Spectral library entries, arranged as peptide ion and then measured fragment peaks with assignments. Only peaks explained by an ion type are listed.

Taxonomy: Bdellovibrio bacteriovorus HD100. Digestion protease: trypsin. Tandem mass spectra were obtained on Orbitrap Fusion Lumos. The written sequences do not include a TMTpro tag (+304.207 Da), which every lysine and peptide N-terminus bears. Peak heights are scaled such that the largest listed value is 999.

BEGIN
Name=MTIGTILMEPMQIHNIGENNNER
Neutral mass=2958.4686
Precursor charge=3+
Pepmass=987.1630
110.071 | 146 <imm H>
175.119 | 86 <y1>
201.105 | 69 <PM-CO internal>
229.100 | 86 <PM internal>
252.109 | 82 <HN internal>
261.090 | 94 <ME internal>
357.158 | 465 <PMQ internal>
436.254 | 220 <b1>
470.243 | 90 <PMQI internal>
537.301 | 271 <b2>
598.773 | 328 <y10^2+>
607.303 | 72 <PMQIH internal>
646.289 | 255 <y5>
650.386 | 268 <b3>
707.407 | 215 <b4>
710.340 | 82 <y12-H2O^2+>
710.833 | 68 <y12-NH3^2+>
721.346 | 97 <PMQIHN internal>
775.333 | 84 <y6>
790.444 | 359 <b5-H2O>
808.455 | 951 <b5>
824.878 | 130 <y14-NH3^2+>
832.353 | 804 <y7>
833.391 | 430 <y14^2+>
888.913 | 67 <y15-H2O^2+>
893.545 | 63 <a6>
903.525 | 217 <b6-H2O>
921.539 | 821 <b6>
945.437 | 512 <y8>
1008.031 | 93 <b15^2+>
1034.623 | 699 <b7>
1042.448 | 126 <y9-NH3>
1059.478 | 815 <y9>
1064.569 | 63 <b16^2+>
1165.663 | 294 <b8>
1179.511 | 140 <y10-NH3>
1196.538 | 999 <y10>
1294.706 | 698 <b9>
1309.622 | 319 <y11>
1420.661 | 78 <y12-NH3>
1437.678 | 134 <y12>
1568.717 | 120 <y13>
1648.740 | 95 <y14-NH3>
1665.774 | 767 <y14>
1794.827 | 146 <y15>
1925.854 | 157 <y16>
2038.934 | 84 <y17>
END
Confidence: very strong, 99%